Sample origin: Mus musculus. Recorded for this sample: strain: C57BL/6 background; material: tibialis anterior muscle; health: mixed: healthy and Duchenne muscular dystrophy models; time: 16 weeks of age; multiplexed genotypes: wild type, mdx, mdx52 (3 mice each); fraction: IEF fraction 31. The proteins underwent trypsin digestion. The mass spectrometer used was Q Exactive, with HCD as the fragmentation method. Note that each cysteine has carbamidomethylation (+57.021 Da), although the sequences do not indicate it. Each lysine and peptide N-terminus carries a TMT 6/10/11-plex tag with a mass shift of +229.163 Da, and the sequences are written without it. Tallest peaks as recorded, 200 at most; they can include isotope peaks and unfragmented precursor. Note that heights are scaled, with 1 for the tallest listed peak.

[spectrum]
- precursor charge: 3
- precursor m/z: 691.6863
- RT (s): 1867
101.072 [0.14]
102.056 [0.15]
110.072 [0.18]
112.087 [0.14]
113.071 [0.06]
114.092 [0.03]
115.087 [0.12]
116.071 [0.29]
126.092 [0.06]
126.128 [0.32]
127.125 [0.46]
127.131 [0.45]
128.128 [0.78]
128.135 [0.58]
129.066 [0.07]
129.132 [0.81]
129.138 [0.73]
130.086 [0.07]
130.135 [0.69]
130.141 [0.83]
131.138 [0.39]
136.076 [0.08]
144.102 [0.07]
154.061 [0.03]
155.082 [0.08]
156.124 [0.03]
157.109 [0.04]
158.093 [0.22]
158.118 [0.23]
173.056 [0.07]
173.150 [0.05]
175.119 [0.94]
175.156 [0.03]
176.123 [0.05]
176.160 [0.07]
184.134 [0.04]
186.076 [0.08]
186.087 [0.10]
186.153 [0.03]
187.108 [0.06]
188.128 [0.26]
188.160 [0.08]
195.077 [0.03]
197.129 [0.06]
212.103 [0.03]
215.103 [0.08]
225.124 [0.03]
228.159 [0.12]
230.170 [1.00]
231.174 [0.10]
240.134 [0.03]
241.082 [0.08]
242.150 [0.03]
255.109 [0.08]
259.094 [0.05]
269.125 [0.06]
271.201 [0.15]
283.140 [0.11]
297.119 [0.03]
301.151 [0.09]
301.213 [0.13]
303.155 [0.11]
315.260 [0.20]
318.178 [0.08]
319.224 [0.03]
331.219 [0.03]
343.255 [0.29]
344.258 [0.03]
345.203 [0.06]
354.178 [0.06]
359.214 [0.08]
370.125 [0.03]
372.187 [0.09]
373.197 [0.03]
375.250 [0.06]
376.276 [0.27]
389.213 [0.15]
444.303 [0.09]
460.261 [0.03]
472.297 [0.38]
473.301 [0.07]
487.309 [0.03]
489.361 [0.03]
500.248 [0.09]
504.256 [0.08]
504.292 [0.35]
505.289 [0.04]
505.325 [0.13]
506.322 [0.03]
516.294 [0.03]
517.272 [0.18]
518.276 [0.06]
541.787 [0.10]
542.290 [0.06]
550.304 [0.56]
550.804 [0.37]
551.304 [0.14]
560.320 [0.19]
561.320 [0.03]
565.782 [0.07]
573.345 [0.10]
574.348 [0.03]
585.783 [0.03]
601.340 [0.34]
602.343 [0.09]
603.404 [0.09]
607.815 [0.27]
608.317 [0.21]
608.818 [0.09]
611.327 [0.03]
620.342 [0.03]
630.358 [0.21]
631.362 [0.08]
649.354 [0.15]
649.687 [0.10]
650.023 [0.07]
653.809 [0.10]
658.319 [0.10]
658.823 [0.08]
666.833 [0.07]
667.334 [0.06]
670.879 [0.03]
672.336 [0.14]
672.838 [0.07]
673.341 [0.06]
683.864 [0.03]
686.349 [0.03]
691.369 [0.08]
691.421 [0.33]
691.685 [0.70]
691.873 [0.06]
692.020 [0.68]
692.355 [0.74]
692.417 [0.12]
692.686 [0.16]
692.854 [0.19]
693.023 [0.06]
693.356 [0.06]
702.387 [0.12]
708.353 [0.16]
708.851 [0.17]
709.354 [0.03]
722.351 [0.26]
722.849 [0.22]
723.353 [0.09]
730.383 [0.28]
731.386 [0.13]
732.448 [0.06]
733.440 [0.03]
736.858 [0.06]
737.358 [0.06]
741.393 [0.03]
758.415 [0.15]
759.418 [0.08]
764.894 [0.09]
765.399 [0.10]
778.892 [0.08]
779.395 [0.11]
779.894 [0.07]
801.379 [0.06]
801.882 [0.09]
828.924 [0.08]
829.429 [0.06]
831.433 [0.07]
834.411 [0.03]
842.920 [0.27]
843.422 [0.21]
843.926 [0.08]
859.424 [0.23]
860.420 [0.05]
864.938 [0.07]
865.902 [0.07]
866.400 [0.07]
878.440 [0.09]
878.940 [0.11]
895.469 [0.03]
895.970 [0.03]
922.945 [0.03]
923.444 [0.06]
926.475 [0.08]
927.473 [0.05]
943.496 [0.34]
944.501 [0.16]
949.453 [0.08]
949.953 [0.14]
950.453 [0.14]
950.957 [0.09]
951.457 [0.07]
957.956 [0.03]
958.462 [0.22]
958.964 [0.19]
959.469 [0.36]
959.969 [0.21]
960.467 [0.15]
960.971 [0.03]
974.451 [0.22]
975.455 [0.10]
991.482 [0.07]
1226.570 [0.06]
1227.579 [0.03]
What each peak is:
ion	m/z
tag ion	230.170
y1	175.119
tag reporter	130.141
tag reporter	129.132
tag reporter	128.128
precursor³⁺+2i	692.355
tag reporter	129.138
precursor³⁺	691.685
tag reporter	130.135
precursor³⁺+i	692.020
tag reporter	128.135
y9²⁺	550.304
tag reporter	127.125
tag reporter	127.131
tag reporter	131.138
b2	472.297
y9²⁺+i	550.804
y8	943.496
b3	601.340
tag reporter	126.128
b1	343.255
b4	730.383
y10²⁺	607.815
b12²⁺	842.920
b10²⁺	722.351
b5	859.424
b10²⁺+i	722.849
y1-NH3	158.093
b6	974.451
y5	630.358
y10²⁺+i	608.317
b12²⁺+i	843.422
a1	315.260
y4	517.272
y8+i	944.501
precursor³⁺+3i	692.686
y3	389.213
y6	758.415
imm(E)	102.056
imm(R-NH3)	112.087
imm(Q)	101.072
y11²⁺	672.336
y9²⁺+2i	551.304
b4+i	731.386
a4	702.387
b11²⁺+i	779.395
b13²⁺+i	878.940
b6+i	975.455
y9-NH3²⁺	541.787
b9²⁺	658.319
int(GQ)	186.087
tag ion+i	231.174
a3	573.345
y4-NH3	500.248
y3-NH3	372.187
a2	444.303
y13²⁺+i	801.882
b10²⁺+2i	723.353
b13²⁺	878.440
y2-NH3	301.151
y10²⁺+2i	608.818
b3+i	602.343
int(EE-H2O)	241.082
y5+i	631.362
y2	318.178
y8-NH3	926.475
b11²⁺	778.892
b12²⁺+2i	843.926
y6+i	759.418
b9²⁺+i	658.823
int(AE[Methyl])	215.103
y11²⁺+i	672.838
b7²⁺	565.782
b2+i	473.301
a5	831.433
b11²⁺+2i	779.894
y14²⁺+i	866.400
y14²⁺	865.902
int(AE[Methyl]-CO)	187.108
y13²⁺	801.379
y4+i	518.276
y11²⁺+2i	673.341
y9-NH3²⁺+i	542.290
y12²⁺+i	737.358
y12²⁺	736.858
y1+i	176.123
b5+i	860.420
int(EE)	259.094
y8-NH3+i	927.473
y1-H2O	157.109
y6-NH3	741.393
b1+i	344.258
int(QL)	242.150
b8-NH3²⁺	585.783
b12-NH3²⁺	834.411
a3+i	574.348
Sequence: LEEEEDRGQQLQAE[Methyl]R
Confidence: 90%
PTMs: methylation on E14 | Elemental formula: C82[13C]4H142N25[15N]O33 | Mass error: +1.6 ppm | Intensity explained: 69% | Cleavages seen: 13 of 14 | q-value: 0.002 | Source protein: Myosin-11 (Myh11, Q69ZX3) | Position in protein: 943-957 | Species: Mus musculus | Measured neutral mass: 2072.037 Da | Order taken from the database: G8-Q9